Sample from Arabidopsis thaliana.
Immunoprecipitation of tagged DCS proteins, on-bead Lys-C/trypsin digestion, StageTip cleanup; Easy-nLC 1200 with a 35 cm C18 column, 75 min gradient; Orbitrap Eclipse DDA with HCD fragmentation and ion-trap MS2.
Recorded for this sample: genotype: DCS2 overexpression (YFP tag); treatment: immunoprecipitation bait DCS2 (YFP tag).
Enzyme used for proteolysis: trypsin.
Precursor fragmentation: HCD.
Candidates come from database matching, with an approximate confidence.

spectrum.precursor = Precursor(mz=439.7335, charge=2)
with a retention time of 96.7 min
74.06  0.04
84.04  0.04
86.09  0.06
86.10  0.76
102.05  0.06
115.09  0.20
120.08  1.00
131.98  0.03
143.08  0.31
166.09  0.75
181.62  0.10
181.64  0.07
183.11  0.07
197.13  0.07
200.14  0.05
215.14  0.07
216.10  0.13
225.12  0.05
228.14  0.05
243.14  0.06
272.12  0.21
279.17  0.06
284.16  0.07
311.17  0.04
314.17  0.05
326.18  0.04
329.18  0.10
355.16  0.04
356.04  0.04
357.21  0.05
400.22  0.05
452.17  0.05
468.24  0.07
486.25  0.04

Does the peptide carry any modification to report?
No modification to report.

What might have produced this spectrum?
AAELTNLF (high)

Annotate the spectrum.
m/z 120.08: imm F
m/z 86.10: imm L/I
m/z 166.09: y1
m/z 143.08: b2
m/z 272.12: b3
m/z 115.09: a2
m/z 216.10: internal-TN
m/z 329.18: internal-LTN
m/z 197.13: internal-LT-H2O
m/z 468.24: b5-H2O
m/z 215.14: internal-LT
m/z 102.05: imm E
m/z 243.14: internal-EL
m/z 279.17: y2
m/z 225.12: internal-EL-H2O
m/z 200.14: internal-NL-CO
m/z 314.17: internal-AEL
m/z 228.14: internal-NL
m/z 74.06: imm T
m/z 486.25: b5
m/z 84.04: imm E-H2O
m/z 311.17: internal-LTN-H2O

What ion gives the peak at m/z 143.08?
m/z 143.08 is identified as b2, representing the first 2 residues (AA), charge 1+.

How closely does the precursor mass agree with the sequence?
Theoretical m/z 439.7345; mass error -2.4 ppm.

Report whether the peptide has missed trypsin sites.
Count: 0.